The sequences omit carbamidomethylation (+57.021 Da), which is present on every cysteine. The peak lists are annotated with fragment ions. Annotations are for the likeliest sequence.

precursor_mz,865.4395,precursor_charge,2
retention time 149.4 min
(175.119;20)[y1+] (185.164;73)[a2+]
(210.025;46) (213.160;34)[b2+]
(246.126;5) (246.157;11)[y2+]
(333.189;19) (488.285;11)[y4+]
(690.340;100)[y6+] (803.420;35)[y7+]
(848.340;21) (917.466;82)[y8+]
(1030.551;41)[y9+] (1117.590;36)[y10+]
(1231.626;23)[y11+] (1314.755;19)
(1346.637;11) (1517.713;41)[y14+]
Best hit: LVGNDNSLNISDEIAR
Assignment confidence: very strong, 99%
PTMs: none; Formula: C71H120N22O28; Calculated monoisotopic mass: 1728.8642 Da; Error: +0.1 ppm; Explained intensity: 81%; Bonds covered: 10 of 15; Protein's organism: Pseudomonas putida; Measured neutral mass: 1728.864 Da; Order not shown by the fragments: L1-V2, G3-D5, S11-D12, E13-I14

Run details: Taxon: Pseudomonas putida KT2440. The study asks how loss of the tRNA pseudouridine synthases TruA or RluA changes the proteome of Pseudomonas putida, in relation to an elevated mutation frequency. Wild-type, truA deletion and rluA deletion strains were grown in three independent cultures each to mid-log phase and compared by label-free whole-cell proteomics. Experimental condition: strain: PaW85 (KT2440 isogenic); material: whole cells; genotype: rluA deletion; medium: M9 glucose + casamino acids; time: mid-log phase. Proteins were proteolysed with trypsin. Measured on LTQ Orbitrap XL.